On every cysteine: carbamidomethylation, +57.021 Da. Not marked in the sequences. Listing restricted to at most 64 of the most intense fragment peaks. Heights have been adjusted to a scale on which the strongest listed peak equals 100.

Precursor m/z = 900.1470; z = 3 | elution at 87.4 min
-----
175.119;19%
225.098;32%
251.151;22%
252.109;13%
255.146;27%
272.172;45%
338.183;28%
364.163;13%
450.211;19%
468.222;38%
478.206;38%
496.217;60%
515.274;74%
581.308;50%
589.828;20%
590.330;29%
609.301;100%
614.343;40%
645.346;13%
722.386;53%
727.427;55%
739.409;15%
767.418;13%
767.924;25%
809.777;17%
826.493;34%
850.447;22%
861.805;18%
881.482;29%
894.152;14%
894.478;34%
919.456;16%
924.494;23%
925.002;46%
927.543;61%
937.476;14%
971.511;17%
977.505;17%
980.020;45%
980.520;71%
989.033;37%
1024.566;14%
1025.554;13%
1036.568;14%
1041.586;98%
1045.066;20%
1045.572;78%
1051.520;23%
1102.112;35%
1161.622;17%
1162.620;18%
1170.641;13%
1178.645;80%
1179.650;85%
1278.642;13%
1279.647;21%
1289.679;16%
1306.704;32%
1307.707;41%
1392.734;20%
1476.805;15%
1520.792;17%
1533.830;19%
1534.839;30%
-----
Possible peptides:
1) DGVSHLIQSGGLGGLQHNTVLVGWPR selected as M+1	low, 40%
2) DGVSHLIQSGGLGGLQ[+0.9840]HNTVLVGWPR	very low, 20%
The extra dalton could be deamidation or an isotope peak.
Precursor neutral mass: 2697.419 Da (M+1 peak)
Peak annotations (top candidate): {"609.301": "b6", "1041.586": "y9", "1179.650": "y10 isotope", "1178.645": "y10", "1045.572": "y20(2+) isotope", "515.274": "y4", "980.520": "y19-NH3(2+) isotope", "927.543": "y8", "496.217": "b5", "727.427": "y6", "722.386": "b7", "581.308": "y10-NH3(2+)", "925.002": "y18(2+) isotope", "980.020": "y19-NH3(2+)", "272.172": "y2", "1307.707": "y11 isotope", "614.343": "y5", "478.206": "b5-H2O", "468.222": "a5", "826.493": "y7", "225.098": "int(SH)", "1306.704": "y11", "1534.839": "y14 isotope", "590.330": "y10(2+) isotope", "338.183": "int(SHL)", "255.146": "y2-NH3", "767.924": "y14(2+) isotope", "924.494": "y18(2+)", "1051.520": "b11", "251.151": "int(HL)", "850.447": "b8", "1279.647": "b14 isotope", "1045.066": "y20(2+)", "589.828": "y10(2+)", "175.119": "y1", "1533.830": "y14", "1162.620": "y10-NH3 isotope", "1161.622": "y10-NH3", "977.505": "b20-NH3(2+)", "1289.679": "y11-NH3", "919.456": "b9-H2O", "1476.805": "y13", "1024.566": "y9-NH3", "1036.568": "y20-NH3(2+)", "937.476": "b9", "645.346": "y11-NH3(2+)", "1278.642": "b14", "252.109": "int(HN)", "767.418": "y14(2+)"}

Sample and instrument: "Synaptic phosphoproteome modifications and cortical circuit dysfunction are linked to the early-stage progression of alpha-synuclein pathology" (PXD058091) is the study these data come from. The sample analysed here came from Mus musculus. The protein sample was treated with trypsin for digestion. Instrument: Orbitrap Fusion Lumos, HCD.